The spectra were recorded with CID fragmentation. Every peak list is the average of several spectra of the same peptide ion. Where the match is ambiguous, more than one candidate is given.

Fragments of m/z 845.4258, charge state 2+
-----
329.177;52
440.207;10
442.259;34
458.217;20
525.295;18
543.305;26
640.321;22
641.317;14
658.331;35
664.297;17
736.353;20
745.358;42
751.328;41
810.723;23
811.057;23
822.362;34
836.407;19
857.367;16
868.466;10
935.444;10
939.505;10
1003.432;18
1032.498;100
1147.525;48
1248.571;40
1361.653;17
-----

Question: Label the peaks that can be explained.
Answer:
329.177: b3
442.259: b4
458.217: int. QLTD
525.295: b5-18
543.305: b5
640.321: b6-18
641.317: b6-18 iso1
658.331: b6
664.297: y5
736.353: y13-18^2
745.358: y13^2
751.328: y6
822.362: y7
836.407: prec-18^2
868.466: b8
935.444: y8
939.505: b9
1032.498: y9
1147.525: y10
1248.571: y11
1361.653: y12

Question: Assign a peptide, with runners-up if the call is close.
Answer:
1. SIQLTDPLASSSWER (99%)